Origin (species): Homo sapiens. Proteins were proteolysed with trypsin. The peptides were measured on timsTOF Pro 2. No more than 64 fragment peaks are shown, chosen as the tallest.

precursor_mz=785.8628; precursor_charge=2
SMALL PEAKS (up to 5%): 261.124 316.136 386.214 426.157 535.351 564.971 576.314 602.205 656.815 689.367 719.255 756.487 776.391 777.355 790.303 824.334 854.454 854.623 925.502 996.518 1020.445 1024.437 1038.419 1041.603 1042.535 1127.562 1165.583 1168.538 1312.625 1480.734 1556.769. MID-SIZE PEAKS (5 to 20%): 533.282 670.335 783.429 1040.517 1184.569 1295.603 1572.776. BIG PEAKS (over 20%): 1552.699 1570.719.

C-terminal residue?
Arginine (R).

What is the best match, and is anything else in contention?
{"EEQGSDAALHFNPR": 0.99}

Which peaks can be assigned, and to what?
* 386.214 = y3
* 533.282 = y4
* 670.335 = y5
* 783.429 = y6
* 854.454 = y7
* 925.502 = y8
* 1040.517 = y9
* 1127.562 = y10
* 1184.569 = y11
* 1312.625 = y12
* 656.815 = y12 2+
* 1295.603 = y12-NH3
* 426.157 = b4-H2O
* 1020.445 = b10-H2O
* 777.355 = p-NH3 2+
* 1570.719 = p

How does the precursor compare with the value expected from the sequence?
Since the calculated m/z is 785.8659, the error works out to -3.9 ppm.

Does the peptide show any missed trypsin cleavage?
Zero.